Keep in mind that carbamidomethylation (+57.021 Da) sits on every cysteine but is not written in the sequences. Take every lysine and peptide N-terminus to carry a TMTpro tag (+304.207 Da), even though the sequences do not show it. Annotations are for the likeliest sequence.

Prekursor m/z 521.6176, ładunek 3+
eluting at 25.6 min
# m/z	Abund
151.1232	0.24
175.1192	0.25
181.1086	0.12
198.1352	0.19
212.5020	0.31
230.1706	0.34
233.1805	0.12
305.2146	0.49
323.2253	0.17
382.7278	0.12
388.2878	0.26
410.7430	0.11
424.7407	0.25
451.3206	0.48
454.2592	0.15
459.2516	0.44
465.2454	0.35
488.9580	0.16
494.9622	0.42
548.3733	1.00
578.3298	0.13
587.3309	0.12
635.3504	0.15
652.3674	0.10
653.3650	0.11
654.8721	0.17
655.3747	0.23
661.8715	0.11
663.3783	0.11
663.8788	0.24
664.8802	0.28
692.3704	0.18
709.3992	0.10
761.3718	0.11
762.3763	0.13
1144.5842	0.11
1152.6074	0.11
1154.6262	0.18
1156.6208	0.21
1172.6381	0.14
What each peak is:
mz,ion
305.2146,cleaved tag
424.7407,b_5^2+
451.3206,y_1
459.2516,b_6-H3PO4^2+
465.2454,b_1
488.9580,parent-H3PO4^3+
548.3733,y_2
578.3298,b_2
635.3504,b_3
692.3704,b_4
Possible sequences:
* CLGGRS[Phospho]PK [99%]
Elemental formula: C51[13C]14H114N15[15N]4O20PS
Theoretical neutral mass: 1561.8297 Da
Precursor mass error: +0.8 ppm
Explained intensity: 40%
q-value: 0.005
Protein's organism: Mus musculus
Neutral mass: 1561.831 Da
Residues the ladder does not order: none

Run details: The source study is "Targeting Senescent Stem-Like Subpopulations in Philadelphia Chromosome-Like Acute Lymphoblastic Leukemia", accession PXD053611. Species sampled: Mus musculus. Conditions of this sample: run type: fraction series; material: leukemia cells from xenograft; health: CRLF2-rearranged Ph-like B-cell acute lymphoblastic leukemia; treatment: ruxolitinib in vivo; extract: TiO2 phosphopeptide enrichment; mixed channels: ruxolitinib 0, 3, 7, 28, 56 days in two xenograft models; fraction: 11. The proteins underwent trypsin digestion. Fragment spectra were generated by HCD and measured on Q Exactive HF.